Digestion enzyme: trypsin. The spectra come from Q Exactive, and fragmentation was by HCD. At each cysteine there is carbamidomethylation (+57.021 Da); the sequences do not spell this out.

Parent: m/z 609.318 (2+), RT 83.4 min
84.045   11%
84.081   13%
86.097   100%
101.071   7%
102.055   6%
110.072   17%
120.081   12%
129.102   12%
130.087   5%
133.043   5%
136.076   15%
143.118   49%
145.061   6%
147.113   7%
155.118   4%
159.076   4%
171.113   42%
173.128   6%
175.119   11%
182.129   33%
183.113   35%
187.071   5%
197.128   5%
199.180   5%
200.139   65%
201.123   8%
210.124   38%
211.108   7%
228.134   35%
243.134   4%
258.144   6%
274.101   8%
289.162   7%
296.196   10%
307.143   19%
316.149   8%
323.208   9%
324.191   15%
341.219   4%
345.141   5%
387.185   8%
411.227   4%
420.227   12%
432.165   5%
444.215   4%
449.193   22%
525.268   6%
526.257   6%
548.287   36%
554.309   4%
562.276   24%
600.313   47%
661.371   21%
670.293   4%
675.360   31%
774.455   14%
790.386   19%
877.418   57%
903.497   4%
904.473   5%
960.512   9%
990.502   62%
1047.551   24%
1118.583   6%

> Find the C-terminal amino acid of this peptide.
The residue is arginine (R).

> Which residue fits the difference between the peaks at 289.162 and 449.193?
A gap of 160.031 fits cysteine (C) with carbamidomethylation, residue mass 160.031.

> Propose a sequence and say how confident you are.
QVISDLLCNR, 99%

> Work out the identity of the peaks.
- imm Q-NH3, 84.05
- imm L/I, 86.10
- a1, 101.07
- imm C(cam), 133.04
- int(IS-CO), 173.13
- y1, 175.12
- int(IS-H2O), 183.11
- a2, 200.14
- int(IS), 201.12
- b2-H2O, 210.12
- b2-NH3, 211.11
- b2, 228.13
- y2, 289.16
- int(ISD), 316.15
- b3-H2O, 323.21
- b3-NH3, 324.19
- b3, 341.22
- y6-NH3^2, 387.19
- b4-NH3, 411.23
- y3-NH3, 432.17
- y3, 449.19
- b5-H2O, 525.27
- y4, 562.28
- precursor-H2O^2, 600.31
- y5, 675.36
- y6, 790.39
- y7, 877.42
- y8, 990.50

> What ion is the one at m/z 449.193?
mz=449.193; ion=y3; description=the last 3 residues (CNR), charge 1+

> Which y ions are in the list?
y1, y2, y3, y4, y5, y6, y7 and y8.

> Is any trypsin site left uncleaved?
Zero.

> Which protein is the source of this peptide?
DNA polymerase (NEMVEDRAFT_v1g233970, A7RH52), residues 853 to 862.